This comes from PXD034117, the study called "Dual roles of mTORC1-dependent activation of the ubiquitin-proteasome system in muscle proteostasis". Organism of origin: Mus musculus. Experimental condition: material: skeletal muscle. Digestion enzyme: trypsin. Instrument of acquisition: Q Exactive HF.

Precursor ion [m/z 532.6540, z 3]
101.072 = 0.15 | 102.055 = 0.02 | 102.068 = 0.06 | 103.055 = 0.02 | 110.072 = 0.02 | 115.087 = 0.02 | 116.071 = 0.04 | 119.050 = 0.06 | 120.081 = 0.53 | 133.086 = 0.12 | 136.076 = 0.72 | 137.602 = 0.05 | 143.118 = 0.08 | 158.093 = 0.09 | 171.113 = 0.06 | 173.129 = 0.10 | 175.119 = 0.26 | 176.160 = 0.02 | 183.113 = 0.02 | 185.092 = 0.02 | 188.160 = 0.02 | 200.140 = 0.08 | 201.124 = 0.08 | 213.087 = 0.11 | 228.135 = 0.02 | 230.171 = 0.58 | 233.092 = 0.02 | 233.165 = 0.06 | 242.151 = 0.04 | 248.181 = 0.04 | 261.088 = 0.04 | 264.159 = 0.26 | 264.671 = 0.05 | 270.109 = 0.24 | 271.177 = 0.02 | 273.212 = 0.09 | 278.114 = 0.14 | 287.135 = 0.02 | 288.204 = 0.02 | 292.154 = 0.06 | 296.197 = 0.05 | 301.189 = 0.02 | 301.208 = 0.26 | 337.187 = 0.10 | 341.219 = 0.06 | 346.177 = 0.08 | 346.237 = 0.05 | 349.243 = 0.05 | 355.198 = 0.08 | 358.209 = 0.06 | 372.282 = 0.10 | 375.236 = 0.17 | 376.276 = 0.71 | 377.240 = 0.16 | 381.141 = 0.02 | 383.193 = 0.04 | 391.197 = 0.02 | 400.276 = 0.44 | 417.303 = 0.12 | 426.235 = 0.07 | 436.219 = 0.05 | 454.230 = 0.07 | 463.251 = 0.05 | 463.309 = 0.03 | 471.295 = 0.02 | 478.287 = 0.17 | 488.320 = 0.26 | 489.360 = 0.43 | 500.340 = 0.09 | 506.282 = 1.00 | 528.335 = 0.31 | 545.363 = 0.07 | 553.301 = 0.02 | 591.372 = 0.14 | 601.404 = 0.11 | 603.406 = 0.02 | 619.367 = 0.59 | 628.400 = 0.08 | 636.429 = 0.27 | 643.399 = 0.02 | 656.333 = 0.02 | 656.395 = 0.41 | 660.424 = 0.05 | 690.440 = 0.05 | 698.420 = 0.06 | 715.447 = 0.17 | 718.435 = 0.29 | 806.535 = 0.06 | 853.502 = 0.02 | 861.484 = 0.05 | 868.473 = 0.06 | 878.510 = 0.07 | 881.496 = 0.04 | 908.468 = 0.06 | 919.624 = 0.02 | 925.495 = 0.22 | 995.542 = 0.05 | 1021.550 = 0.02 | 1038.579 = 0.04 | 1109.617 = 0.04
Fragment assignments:
E immonium: 102.06
F immonium: 120.08
Y immonium: 136.08
y(1)-17: 158.09
internal-LS-28: 173.13
y(1): 175.12
internal-LS-18: 183.11
internal-NL-28: 200.14
internal-LS: 201.12
internal-NL: 228.14
tag ion: 230.17
y(2)-17: 271.18
internal-YN: 278.11
y(2): 288.20
y(5)^2+: 301.21
internal-NLL: 341.22
a(1): 349.24
y(3)-17: 358.21
y(3): 375.24
b(1): 377.24
internal-YNL: 391.20
y(4)-17: 471.30
a(2): 478.29
y(4): 488.32
b(2): 506.28
a(3): 591.37
y(5): 601.40
b(3): 619.37
a(4): 690.44
y(6)-17: 698.42
y(6): 715.45
b(4): 718.44
a(5): 853.50
y(7)-17: 861.48
y(7): 878.51
b(5): 881.50
b(6): 995.54
Peptide: [TMT6plex]-FEIVYNLLSLR
Probability correct: 0.99
Formula: C73[13C]4H123N16[15N]O19
Calculated monoisotopic mass: 1594.9286 Da
Intensity explained: 52%
Cleavages seen: 10 of 10
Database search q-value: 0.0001
From protein: NADH dehydrogenase [ubiquinone] iron-sulfur protein 3, mitochondrial (Ndufs3, Q9DCT2)
Organism: Mus musculus
Measured neutral mass: 1594.940 Da
Looks chimeric with: [TMT6plex]-AVQQPDGLAVLGIFLK[TMT6plex], 4+, precursor 532.58. Ions: y(1) 376.28, b(2) 400.28, y(2) 489.36, b(3) 528.34, y(3) 636.43, b(4) 656.40, y(5) 806.54, b(6) 868.47, y(6) 919.62, b(7) 925.50, b(8) 1038.58, b(9) 1109.62